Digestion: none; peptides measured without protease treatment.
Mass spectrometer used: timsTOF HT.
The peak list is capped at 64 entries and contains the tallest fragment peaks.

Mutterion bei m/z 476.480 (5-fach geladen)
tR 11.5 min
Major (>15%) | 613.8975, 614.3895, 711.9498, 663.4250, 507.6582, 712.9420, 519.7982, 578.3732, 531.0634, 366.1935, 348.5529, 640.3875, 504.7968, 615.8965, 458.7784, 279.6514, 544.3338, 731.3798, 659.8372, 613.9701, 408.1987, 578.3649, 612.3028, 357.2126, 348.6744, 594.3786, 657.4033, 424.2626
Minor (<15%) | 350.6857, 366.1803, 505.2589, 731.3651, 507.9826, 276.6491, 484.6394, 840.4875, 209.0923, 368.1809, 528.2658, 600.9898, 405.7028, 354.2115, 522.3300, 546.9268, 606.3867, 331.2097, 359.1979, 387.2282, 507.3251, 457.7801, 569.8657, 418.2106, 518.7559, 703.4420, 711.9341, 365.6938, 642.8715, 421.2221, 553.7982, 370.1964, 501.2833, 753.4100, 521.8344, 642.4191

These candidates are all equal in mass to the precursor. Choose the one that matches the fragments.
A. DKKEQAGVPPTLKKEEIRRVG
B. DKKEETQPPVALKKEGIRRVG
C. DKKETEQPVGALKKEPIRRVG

B; DKKEETQPPVALKKEGIRRVG.

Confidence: very high, 99%
Ions assigned: {"331.21": "y(3)", "354.21": "b(3)-H2O", "366.18": "b(6) 2+", "457.78": "y(8) 2+", "507.33": "y(14) 3+", "518.76": "b(9)-NH3 2+", "521.83": "y(9) 2+", "569.87": "y(10)-NH3 2+", "578.37": "y(10) 2+", "612.30": "b(5)-H2O", "613.90": "y(11) 2+", "640.39": "y(6)-NH3", "657.40": "y(6)", "663.43": "y(12) 2+", "703.44": "y(13)-NH3 2+", "711.95": "y(13) 2+", "731.37": "b(6)"}